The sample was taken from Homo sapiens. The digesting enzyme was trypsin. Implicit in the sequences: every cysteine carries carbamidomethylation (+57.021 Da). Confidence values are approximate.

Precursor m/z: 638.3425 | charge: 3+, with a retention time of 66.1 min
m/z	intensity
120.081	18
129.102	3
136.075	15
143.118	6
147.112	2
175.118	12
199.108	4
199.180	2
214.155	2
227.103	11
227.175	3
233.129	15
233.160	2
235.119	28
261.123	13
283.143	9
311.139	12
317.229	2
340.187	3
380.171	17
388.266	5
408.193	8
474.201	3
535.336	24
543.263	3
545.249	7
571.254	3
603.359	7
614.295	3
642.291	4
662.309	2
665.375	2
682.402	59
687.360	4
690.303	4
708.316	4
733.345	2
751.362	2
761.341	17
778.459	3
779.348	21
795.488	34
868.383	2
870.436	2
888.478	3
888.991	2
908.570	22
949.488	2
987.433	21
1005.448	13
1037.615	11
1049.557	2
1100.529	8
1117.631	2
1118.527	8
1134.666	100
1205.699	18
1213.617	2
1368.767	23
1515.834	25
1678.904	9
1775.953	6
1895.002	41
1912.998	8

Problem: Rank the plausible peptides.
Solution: HPYFYAPELLFFAK(+14.02)R (90%)

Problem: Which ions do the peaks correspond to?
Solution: 120.081 is immonium F | 136.075 is immonium Y | 175.118 is y1 | 199.108 is PE-CO internal | 199.180 is LL-CO internal | 214.155 is AK(+14.02) internal | 227.103 is PE internal | 227.175 is LL internal | 233.129 is PY-CO internal | 235.119 is b2 | 261.123 is PY internal | 283.143 is YF-CO internal | 311.139 is YF internal | 317.229 is y2 | 340.187 is PEL internal | 380.171 is b3-H2O | 388.266 is y3 | 408.193 is PYF internal | 474.201 is YFY internal | 535.336 is y4 | 545.249 is b4 | 571.254 is PYFY internal | 603.359 is y10^2 | 642.291 is PYFYA internal | 665.375 is y5-NH3 | 682.402 is y5 | 690.303 is b5-H2O | 708.316 is b5 | 761.341 is b6-H2O | 778.459 is y6-NH3 | 779.348 is b6 | 795.488 is y6 | 888.478 is y14^2 | 908.570 is y7 | 987.433 is b8-H2O | 1005.448 is b8 | 1037.615 is y8 | 1100.529 is b9-H2O | 1117.631 is y9-NH3 | 1118.527 is b9 | 1134.666 is y9 | 1205.699 is y10 | 1368.767 is y11 | 1515.834 is y12 | 1678.904 is y13 | 1775.953 is y14 | 1912.998 is precursor

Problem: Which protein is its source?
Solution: Albumin (ALB, P02768), residues 170 to 184.

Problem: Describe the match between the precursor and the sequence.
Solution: Error +1.1 ppm vs. calculated m/z 638.3418.